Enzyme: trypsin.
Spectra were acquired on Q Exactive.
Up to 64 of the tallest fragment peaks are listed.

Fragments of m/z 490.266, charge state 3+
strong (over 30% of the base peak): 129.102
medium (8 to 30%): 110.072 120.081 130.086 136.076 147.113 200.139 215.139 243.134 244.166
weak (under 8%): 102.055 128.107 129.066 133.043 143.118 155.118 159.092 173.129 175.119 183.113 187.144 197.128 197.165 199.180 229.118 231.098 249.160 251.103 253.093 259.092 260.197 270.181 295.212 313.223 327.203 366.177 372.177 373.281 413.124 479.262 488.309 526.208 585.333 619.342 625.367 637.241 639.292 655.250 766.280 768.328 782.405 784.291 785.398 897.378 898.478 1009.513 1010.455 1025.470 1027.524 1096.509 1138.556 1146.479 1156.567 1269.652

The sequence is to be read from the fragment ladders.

Precursor m/z = 490.266, charge = 3+, neutral mass = 1467.776 Da.

y series, read from the C-terminus, beginning at water plus a proton (19.018):
y1 147.113: +128.095 = K
y2 260.197: +113.084 = L/I
y3 373.281: +113.084 = L/I
y4 488.309: +115.028 = D
y5 625.367: +137.058 = H
y6 785.398: +160.031 = C(+57.02)
y7 898.478: +113.080 = L/I
y8 1027.524: +129.046 = E
y9 1156.567: +129.043 = E
y10 1269.652: +113.085 = L/I
The whole peptide (MH+) lies 199.13 above the last y ion, matching a gap that fits A + K (order open)

For the b series, read from the N-terminus and start from a proton (1.007):
b2 200.139: +199.132 = a gap that fits A + K (order open)
b3 313.223: +113.084 = L/I
b? 1096.509: +783.286 = a gap that this step does not resolve
(MH+ - H2O) less the final b ion: 354.26 = a gap that this step does not resolve

From these steps alone: <199.132>LEELC[Carbamidomethyl]HDLLK. Leu and Ile weigh the same, so both are written L.

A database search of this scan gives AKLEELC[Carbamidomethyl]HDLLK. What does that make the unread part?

- AK: calculated 199.132, observed 199.132
Whole peptide: calculated 1467.776 Da, measured 1467.776.

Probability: 0.99
Assigned peaks: 102.055 immonium E; 110.072 immonium H; 129.102 y1-H2O; 130.086 y1-NH3; 133.043 immonium C(cam); 147.113 y1; 183.113 b2-NH3; 187.144 y3^2; 200.139 b2; 260.197 y2; 295.212 b3-H2O; 313.223 b3; 366.177 int(HDL); 372.177 int(LEE); 373.281 y3; 413.124 int(C[Carbamidomethyl]HD); 479.262 int(HDLL); 488.309 y4; 526.208 int(LC[Carbamidomethyl]HD); 625.367 y5; 785.398 y6; 898.478 y7; 1009.513 y8-H2O; 1027.524 y8; 1096.509 b9; 1138.556 y9-H2O; 1156.567 y9; 1269.652 y10